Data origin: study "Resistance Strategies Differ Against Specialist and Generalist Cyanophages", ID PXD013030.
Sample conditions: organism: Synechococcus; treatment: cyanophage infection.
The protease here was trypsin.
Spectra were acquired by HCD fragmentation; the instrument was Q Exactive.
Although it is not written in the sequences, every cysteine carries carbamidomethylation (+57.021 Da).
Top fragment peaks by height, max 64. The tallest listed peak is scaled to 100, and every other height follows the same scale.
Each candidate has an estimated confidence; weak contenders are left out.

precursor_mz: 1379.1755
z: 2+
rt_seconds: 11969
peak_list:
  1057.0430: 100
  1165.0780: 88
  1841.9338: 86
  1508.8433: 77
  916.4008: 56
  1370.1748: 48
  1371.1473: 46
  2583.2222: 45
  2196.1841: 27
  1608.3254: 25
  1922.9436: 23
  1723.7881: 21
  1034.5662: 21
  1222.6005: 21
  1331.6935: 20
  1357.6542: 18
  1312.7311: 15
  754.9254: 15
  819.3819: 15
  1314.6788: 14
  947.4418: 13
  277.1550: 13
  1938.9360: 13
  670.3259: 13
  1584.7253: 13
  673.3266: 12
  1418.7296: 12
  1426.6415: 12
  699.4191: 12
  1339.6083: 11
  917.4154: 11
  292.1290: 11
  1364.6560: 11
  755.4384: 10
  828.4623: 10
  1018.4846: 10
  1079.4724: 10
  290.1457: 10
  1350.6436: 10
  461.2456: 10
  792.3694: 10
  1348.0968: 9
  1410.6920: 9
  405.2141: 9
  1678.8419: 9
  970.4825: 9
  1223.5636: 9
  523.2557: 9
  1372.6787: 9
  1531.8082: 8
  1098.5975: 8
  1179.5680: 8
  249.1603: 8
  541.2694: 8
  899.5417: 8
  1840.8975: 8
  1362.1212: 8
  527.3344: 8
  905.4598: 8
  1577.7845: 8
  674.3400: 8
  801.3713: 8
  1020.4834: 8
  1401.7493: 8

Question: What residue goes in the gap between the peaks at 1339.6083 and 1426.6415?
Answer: The residue mass of serine (S) is 87.0320, which matches the gap of 87.0332.

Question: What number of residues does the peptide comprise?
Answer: Length: 24 residues.

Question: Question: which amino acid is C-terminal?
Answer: R (arginine).

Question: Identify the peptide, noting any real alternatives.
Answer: IAEDTDRDYFLSPAEAVQYGLIDR (near certain, 99%)

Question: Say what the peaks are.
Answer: 290.1457 y2 | 1034.5662 y9 | 1331.6935 y12 | 1418.7296 y13 | 1531.8082 y14 | 1841.9338 y16 | 1057.0430 y18²⁺ | 1165.0780 y20²⁺ | 1222.6005 y21²⁺ | 801.3713 b7 | 916.4008 b8 | 1079.4724 b9 | 1339.6083 b11 | 1426.6415 b12 | 1723.7881 b15 | 947.4418 b17²⁺ | 2583.2222 b23 | 1314.6788 y12-NH3 | 1938.9360 y17-H2O | 970.4825 y17-NH3²⁺ | 1370.1748 prec-H2O²⁺ | 292.1290 int. QY

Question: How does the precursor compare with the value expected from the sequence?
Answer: The deviation from the calculated m/z of 1379.1719 is +2.6 ppm.

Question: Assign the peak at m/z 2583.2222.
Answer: The peak at m/z 2583.2222 is b23: the first 23 residues (IAEDTDRDYFLSPAEAVQYGLID), charge 1+.